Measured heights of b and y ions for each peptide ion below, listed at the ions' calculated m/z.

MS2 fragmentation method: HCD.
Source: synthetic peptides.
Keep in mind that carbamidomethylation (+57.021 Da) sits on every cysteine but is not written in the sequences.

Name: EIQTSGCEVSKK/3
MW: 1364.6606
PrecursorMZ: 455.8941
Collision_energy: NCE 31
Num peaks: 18
147.113 21 y1
231.158 4 y4^2
243.134 7 b2
275.208 9 y2
362.240 33 y3
375.694 12 y6^2
404.205 34 y7^2
447.721 73 y8^2
461.308 19 y4
472.240 5 b4
498.245 100 y9^2
559.272 4 b5
562.274 26 y10^2
590.351 25 y5
750.381 13 y6
807.403 30 y7
894.435 25 y8
995.483 6 y9

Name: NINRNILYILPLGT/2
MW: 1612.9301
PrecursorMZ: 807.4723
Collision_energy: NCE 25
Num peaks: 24
120.066 1 y1
177.087 1 y2
228.134 1 b2
290.171 3 y3
387.224 100 y4
419.748 3 b7^2
498.278 1 b4
500.308 29 y5
501.280 22 b8^2
557.822 18 b9^2
612.321 1 b5
613.392 1 y6
614.364 6 b10^2
662.890 3 b11^2
725.405 4 b6
747.943 1 b13^2
776.455 1 y7
838.489 13 b7
889.539 1 y8
1001.553 21 b8
1114.637 37 b9
1227.721 94 b10
1386.810 1 y12
1437.858 1 b12

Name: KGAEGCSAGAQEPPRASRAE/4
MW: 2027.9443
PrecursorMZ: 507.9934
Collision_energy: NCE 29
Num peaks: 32
148.060 1 y1
186.124 1 b2
222.116 1 b5^2
257.161 1 b3
295.163 1 y8^3
302.131 1 b6^2
345.647 1 b7^2
375.199 2 y3
380.863 3 y10^3
381.166 1 b8^2
386.203 2 b4
393.714 1 y7^2
404.542 2 y11^3
409.677 1 b9^2
423.550 1 y12^3
442.241 21 y8^2
443.225 4 b5
445.195 1 b10^2
447.229 1 y13^3
476.239 1 y14^3
506.762 14 y9^2
533.268 1 y5
570.791 34 y10^2
603.255 6 b6
606.310 14 y11^2
634.821 100 y12^2
670.339 16 y13^2
690.288 15 b7
713.855 9 y14^2
761.325 4 b8
818.346 5 b9
889.383 1 b10

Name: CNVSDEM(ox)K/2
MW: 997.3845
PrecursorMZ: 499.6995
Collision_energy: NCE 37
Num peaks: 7
147.113 16 y1
275.081 100 b2
294.148 25 y2
374.149 17 b3
538.218 24 y4
625.250 61 y5
724.318 23 y6

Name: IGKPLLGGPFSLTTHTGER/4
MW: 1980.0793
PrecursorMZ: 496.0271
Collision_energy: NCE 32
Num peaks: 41
171.113 11 b2
175.119 16 y1
299.208 8 b3
300.148 23 y5^2
304.162 3 y2
311.718 5 b6^2
340.229 3 b7^2
350.672 13 y6^2
361.183 22 y3
368.739 6 b8^2
396.261 8 b4
401.196 32 y7^2
415.879 88 y11^3
417.266 3 b9^2
434.886 7 y12^3
457.738 32 y8^2
462.231 52 y4
491.588 3 y14^3
501.254 100 y9^2
509.345 42 b5
561.634 37 y16^3
574.788 71 y10^2
599.290 46 y5
604.332 4 y17^3
622.429 16 b6
623.315 50 y11^2
651.826 29 y12^2
679.450 10 b7
680.336 74 y13^2
700.337 52 y6
736.472 39 b8
736.878 44 y14^2
793.420 10 y15^2
801.385 76 y7
841.947 30 y16^2
914.469 23 y8
1001.501 36 y9
1148.569 9 y10
1245.622 4 y11
1302.644 2 y12
1359.665 3 y13

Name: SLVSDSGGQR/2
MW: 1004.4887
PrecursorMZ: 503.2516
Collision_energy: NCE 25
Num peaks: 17
175.119 1 y1
201.123 71 b2
300.192 20 b3
303.178 1 y2
353.659 1 y7^2
360.199 2 y3
387.224 4 b4
403.194 29 y8^2
417.220 7 y4
459.736 2 y9^2
502.251 1 b5
504.252 14 y5
589.283 1 b6
619.279 21 y6
706.311 100 y7
805.380 74 y8
831.384 1 b9

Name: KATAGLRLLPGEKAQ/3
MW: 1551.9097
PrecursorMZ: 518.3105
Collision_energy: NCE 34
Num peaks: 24
147.076 82 y1
200.139 23 b2
218.114 52 y2
301.187 4 b3
315.166 20 y6^2
346.208 20 y3
349.719 6 b7^2
372.224 6 b4
406.261 6 b8^2
462.803 21 b9^2
475.251 3 y4
511.329 4 b10^2
532.273 7 y5
591.354 19 y11^2
604.362 62 b12^2
626.872 23 y12^2
629.325 65 y6
668.409 24 b13^2
677.396 91 y13^2
703.928 35 b14^2
712.915 100 y14^2
742.409 8 y7
924.599 17 b9
1207.716 22 b12

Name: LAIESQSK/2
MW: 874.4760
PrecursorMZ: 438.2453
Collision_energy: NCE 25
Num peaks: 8
147.113 21 y1
185.128 48 b2
298.213 4 b3
346.185 26 y6^2
449.235 16 y4
578.278 37 y5
691.362 100 y6
762.399 40 y7

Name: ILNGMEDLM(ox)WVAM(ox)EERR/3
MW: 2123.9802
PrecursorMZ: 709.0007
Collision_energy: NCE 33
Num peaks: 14
166.114 4 y2^2
175.119 59 y1
227.175 83 b2
331.220 25 y2
341.218 7 b3
460.263 8 y3
546.766 6 y8^2
676.826 37 y10^2
734.340 24 y11^2
798.861 44 y12^2
864.381 21 y13^2
892.892 53 y14^2
949.913 100 y15^2
1006.455 19 y16^2

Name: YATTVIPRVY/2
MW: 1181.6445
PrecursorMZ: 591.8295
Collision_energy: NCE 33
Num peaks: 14
182.081 8 y1
235.108 42 b2
324.197 1 y5^2
336.155 9 b3
437.251 3 y3
501.293 12 b9^2
534.303 100 y4
536.271 3 b5
647.388 86 y5
746.456 68 y6
847.504 51 y7
948.551 57 y8
1001.578 3 b9
1019.588 13 y9

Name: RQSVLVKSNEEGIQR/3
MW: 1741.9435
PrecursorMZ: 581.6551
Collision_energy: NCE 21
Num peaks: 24
175.119 12 y1
292.679 10 b5^2
303.178 25 y2
406.261 14 b7^2
449.777 34 b8^2
466.725 36 y8^2
471.267 14 b4
473.283 31 y4
506.799 21 b9^2
530.773 41 y9^2
571.320 63 b10^2
580.307 14 y10^2
584.352 42 b5
602.326 46 y5
635.841 36 b11^2
683.420 100 b6
720.894 16 b13^2
731.368 18 y6
784.923 11 b14^2
793.928 13 y14^2
811.515 39 b7
845.411 27 y7
932.443 69 y8
1060.538 14 y9

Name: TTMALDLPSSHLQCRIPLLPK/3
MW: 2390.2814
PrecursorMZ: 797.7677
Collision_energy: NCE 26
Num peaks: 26
147.113 3 y1
203.103 21 b2
244.166 22 y2
334.143 12 b3
357.250 4 y3
405.180 22 b4
518.264 6 b5
567.386 5 y5
633.291 11 b6
687.906 2 y11^2
731.422 2 y12^2
746.375 3 b7
774.938 2 y13^2
823.464 100 y14^2
880.006 40 y15^2
937.519 77 y16^2
994.062 47 y17^2
996.602 1 y8
1018.027 3 b18^2
1029.580 40 y18^2
1074.569 7 b19^2
1095.100 32 y19^2
1124.661 2 y9
1145.624 1 y20^2
1237.745 1 y10
1645.921 1 y14